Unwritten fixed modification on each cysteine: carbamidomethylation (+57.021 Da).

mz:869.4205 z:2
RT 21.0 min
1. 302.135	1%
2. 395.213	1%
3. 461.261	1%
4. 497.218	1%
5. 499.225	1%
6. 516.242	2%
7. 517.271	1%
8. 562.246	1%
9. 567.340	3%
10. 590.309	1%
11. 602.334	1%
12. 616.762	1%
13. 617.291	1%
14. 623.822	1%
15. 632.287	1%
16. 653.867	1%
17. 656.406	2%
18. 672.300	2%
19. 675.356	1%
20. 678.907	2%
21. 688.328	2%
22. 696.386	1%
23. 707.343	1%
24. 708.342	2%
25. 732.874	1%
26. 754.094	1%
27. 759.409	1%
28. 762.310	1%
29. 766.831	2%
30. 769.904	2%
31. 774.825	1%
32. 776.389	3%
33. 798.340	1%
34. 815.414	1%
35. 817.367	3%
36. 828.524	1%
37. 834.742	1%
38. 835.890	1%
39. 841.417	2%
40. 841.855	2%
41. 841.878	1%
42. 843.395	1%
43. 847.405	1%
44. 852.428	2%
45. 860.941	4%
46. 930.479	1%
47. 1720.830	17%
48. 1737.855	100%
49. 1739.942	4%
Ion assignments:
302.135,b3
516.242,y4
617.291,y5
688.328,y6
707.343,b6
817.367,y7
Top hit: EATKNYTIEATPEDR
Chance of being right: 90%
Bonds covered: 6 of 14 | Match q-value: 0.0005 | Neutral mass: 1736.826 Da | Order not fixed by the main ion series: E1-T3, K4-Y6, T7-I8, P12-R15

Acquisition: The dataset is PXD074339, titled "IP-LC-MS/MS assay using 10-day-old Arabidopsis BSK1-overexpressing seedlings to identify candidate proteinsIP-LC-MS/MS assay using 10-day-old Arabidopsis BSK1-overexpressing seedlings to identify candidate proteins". Species of origin: Arabidopsis thaliana. Conditions of this sample: material: seedlings; time: 10 days; extract: anti-GFP immunoprecipitation. Protease for the digest: trypsin. Data were collected with CID fragmentation on timsTOF Pro.